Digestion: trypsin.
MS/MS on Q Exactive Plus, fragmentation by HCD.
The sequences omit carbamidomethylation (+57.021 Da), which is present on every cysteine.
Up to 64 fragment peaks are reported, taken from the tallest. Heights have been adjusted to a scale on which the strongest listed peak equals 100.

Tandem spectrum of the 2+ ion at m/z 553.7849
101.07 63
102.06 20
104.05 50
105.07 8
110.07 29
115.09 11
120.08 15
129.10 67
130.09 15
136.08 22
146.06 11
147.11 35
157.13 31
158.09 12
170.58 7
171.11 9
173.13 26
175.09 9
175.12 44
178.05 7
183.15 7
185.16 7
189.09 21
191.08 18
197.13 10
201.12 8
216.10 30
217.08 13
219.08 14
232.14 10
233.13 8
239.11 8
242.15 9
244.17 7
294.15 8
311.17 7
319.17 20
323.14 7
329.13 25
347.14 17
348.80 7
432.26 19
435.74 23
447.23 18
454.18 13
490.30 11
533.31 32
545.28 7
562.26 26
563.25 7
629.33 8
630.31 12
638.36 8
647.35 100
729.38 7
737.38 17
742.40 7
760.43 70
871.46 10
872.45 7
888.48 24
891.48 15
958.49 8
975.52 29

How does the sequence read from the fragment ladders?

The uncharged mass of the precursor at m/z 553.7849 (2+) is 1105.555 Da.

We read the y series from the C-terminus, starting from water plus a proton (19.018):
y1 175.12: +156.10 = R
y2 232.14: +57.02 = G
y3 319.17: +87.03 = S
y4 432.26: +113.09 = L/I
y5 533.31: +101.05 = T
y6 647.35: +114.04 = N
y7 760.43: +113.08 = L/I
y8 888.48: +128.05 = Q
y9 975.52: +87.04 = S
Step from the final y ion to the whole peptide (MH+): 131.04 = M

b series, N-terminal residue first, counted from a proton (1.007):
b2 219.08: +218.07 = possibly A + M(+15.99), or M + S (order not shown)
b3 347.14: +128.06 = Q

Matched to MSQINTLSGR, 1105.555 Da calc. The mass differences alone cannot distinguish L from I.

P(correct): 0.99
Peak identities: y1 175.12; y2 232.14; y3 319.17; y4 432.26; y5 533.31; y6 647.35; y7 760.43; y8 888.48; y9 975.52; b2 219.08; b3 347.14; y1-NH3 158.09; y6-H2O 629.33; y6-NH3 630.31; y8-NH3 871.46; y8-H2O++ 435.74; y9-NH3 958.49; b3-H2O 329.13; a2 191.08; int(LS-CO) 173.13; int(LS) 201.12; int(SQ) 216.10; int(QI) 242.15; Imm-Q 101.07; Imm-M 104.05